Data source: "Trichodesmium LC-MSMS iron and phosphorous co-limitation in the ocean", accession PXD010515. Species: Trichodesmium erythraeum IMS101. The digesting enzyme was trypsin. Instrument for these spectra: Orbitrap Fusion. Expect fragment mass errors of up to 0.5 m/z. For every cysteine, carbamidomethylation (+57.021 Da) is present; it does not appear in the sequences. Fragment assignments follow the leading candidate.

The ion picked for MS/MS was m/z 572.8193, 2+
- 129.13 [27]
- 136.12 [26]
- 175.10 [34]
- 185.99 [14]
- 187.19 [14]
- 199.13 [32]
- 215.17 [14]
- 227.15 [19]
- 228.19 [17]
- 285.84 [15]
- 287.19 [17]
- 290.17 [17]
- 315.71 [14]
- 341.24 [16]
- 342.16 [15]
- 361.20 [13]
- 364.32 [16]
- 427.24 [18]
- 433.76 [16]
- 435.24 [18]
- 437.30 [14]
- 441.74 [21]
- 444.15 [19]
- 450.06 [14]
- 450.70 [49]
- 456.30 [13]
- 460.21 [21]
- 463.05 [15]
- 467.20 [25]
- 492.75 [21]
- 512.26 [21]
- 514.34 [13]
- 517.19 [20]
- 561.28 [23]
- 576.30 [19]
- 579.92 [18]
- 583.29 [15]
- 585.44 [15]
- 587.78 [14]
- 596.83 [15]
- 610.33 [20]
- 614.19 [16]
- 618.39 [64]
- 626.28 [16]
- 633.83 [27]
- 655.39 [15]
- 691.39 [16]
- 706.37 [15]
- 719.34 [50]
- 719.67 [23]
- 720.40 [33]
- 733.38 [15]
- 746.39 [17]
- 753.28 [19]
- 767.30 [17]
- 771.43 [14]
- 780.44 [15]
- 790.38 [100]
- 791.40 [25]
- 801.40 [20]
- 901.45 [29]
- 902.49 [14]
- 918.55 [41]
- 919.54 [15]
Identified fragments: [(175.10, "y1 +R"), (290.17, "y2 +D"), (361.20, "y3 +A"), (460.21, "y4 +V"), (561.28, "y5 +T"), (618.39, "y6 +G"), (719.34, "y7 +T"), (790.38, "y8 +A"), (918.55, "y9 +Q"), (227.15, "b2 +LL"), (901.45, "y9-NH3"), (450.70, "y9-H2O 2+"), (199.13, "a2"), (791.40, "y8 isotope"), (902.49, "y9-NH3 isotope"), (919.54, "y9 isotope")]
Match: LLQATGTVADR [99%]
PTMs: none; Elemental formula: C48H85N15O17; Theoretical neutral mass: 1143.6248 Da; Matched intensity: 39%; Cleavages seen: 9 of 10; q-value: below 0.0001; From protein: Elongation factor 4 (lepA, Q112D2); Protein's organism: Trichodesmium erythraeum; Neutral mass: 1143.624 Da